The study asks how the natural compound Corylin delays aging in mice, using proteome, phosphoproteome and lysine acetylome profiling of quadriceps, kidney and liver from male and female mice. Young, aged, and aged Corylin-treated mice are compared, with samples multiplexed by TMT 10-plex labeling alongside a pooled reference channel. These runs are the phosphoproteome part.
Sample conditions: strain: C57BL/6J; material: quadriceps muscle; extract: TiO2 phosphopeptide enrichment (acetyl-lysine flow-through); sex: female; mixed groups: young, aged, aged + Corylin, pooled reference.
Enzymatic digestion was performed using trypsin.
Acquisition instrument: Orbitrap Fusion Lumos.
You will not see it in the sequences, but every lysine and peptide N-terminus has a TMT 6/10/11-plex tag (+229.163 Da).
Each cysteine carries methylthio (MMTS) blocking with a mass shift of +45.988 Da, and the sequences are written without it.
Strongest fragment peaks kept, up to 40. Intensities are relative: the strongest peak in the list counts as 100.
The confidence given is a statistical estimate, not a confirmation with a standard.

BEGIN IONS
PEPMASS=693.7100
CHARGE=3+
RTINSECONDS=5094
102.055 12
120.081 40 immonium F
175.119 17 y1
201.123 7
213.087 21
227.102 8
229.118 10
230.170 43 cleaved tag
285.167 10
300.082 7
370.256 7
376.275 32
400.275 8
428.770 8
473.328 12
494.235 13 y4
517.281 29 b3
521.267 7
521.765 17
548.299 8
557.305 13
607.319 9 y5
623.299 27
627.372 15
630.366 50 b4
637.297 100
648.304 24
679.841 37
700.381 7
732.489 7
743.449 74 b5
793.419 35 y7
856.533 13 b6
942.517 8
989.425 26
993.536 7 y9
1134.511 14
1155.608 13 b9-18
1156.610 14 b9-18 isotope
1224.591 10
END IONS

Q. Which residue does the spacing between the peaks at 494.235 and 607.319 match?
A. They sit 113.084 apart, and that matches leucine or isoleucine (L/I) (residue mass 113.084).

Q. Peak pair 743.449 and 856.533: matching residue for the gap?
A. The residue mass of leucine or isoleucine (L/I) is 113.084, which matches the gap of 113.084.

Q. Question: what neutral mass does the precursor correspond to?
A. It is 2078.108 Da, since (m/z − 1.00728) × 3 gives that value.

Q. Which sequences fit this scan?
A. ATDLLLDDSLVSLFGN[Deamidated]R (very likely, 95%)

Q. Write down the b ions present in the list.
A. b3, b4, b5 and b6.

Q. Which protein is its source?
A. Peroxiredoxin-5, mitochondrial (Prdx5, P99029), residues 156 to 172.